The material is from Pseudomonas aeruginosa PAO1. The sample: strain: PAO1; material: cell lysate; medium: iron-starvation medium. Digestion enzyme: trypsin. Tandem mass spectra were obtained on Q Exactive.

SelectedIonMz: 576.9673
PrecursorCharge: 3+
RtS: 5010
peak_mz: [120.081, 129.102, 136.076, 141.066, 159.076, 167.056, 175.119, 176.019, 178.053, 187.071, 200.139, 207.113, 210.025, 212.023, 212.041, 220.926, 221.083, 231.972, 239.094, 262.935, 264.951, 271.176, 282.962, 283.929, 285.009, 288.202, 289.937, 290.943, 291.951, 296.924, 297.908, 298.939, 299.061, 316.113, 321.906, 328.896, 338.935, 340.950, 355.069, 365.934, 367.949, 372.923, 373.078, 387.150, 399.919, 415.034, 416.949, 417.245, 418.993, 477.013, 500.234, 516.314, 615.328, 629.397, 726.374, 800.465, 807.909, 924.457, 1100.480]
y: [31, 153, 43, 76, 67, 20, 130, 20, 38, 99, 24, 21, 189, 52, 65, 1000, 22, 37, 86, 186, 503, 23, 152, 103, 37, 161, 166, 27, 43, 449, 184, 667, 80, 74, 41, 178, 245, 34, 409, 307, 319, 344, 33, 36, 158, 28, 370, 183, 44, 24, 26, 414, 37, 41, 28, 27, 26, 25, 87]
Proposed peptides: {"ADEAIKDADGNIVELR": 0.90}
Modified residues: none
Molecular formula: C72H121N21O28
Mass error: +6.4 ppm
Matched intensity: 17%
Bonds covered: 10 of 15
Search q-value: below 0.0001
Source protein: Glutamine--tRNA ligase (glnS, Q9I2U8)
Taxon: Pseudomonas aeruginosa
Peak identities: a2 (159.076) | y1 (175.119) | b2 (187.071) | y2-NH3 (271.176) | y2 (288.202) | b3 (316.113) | b4 (387.150) | y3 (417.245) | b5 (500.234) | y4 (516.314) | y11++ (615.328) | y5 (629.397) | y7 (800.465) | b11 (1100.480)